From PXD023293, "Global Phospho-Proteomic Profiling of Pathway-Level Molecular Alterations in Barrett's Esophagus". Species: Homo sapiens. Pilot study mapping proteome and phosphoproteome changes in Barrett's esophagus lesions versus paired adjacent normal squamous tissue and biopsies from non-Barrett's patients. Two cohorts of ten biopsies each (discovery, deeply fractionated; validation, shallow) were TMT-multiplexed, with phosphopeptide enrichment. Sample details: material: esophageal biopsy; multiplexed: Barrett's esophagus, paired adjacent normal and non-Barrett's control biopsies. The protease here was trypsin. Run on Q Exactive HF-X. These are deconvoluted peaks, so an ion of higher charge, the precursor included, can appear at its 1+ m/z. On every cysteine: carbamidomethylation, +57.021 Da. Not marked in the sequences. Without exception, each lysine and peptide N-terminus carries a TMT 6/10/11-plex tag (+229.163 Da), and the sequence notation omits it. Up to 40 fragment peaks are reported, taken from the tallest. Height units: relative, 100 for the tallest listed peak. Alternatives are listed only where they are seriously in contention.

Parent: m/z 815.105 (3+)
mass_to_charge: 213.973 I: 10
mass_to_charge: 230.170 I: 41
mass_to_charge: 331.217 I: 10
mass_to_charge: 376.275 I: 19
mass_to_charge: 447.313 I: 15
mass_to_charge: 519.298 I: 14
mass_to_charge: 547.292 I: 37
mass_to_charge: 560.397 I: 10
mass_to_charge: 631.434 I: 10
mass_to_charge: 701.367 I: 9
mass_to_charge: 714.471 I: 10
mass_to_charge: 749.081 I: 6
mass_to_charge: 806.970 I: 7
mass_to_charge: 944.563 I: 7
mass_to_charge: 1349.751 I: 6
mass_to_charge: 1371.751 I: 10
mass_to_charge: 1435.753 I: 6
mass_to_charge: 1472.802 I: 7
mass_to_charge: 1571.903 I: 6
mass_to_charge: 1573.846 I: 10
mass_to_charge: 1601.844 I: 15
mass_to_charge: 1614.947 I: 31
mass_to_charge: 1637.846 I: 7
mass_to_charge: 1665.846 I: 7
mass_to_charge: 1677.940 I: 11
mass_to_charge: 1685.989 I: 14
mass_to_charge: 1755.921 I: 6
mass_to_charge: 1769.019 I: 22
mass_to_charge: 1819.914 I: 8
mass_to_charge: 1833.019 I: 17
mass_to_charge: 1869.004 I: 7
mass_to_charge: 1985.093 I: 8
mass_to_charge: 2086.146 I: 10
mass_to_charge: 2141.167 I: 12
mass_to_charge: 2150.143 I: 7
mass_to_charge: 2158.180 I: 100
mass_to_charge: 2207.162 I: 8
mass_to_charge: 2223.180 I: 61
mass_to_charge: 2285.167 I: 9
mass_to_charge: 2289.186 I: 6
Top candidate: TTDM(+15.99)APSKETEM(+15.99)ALAK
Certainty: 0.99
Mods: oxidation on M4 and oxidation on M12
Chemical formula: C95[13C]12H182N21[15N]3O35S2
Bonds covered: 8 of 15
Organism: Homo sapiens
Order taken from the database: T2-D3, M4-E9, T10-E11
What each peak is: {"y1": 376.275, "y2": 447.313, "y3": 560.397, "y4": 631.434, "b1": 331.217, "b3": 547.292, "b9": 1435.753, "b11": 1665.846, "y5-CH4SO": 714.471, "y7-CH4SO": 944.563, "y11-CH4SO": 1614.947, "y12-CH4SO": 1685.989, "y13-CH4SO": 1833.019, "b5-CH4SO": 701.367, "b9-CH4SO": 1371.751, "b10-CH4SO": 1472.802, "b11-CH4SO": 1601.844, "b13-CH4SO": 1819.914, "a3": 519.298, "a11": 1637.846, "intact tag": 230.170}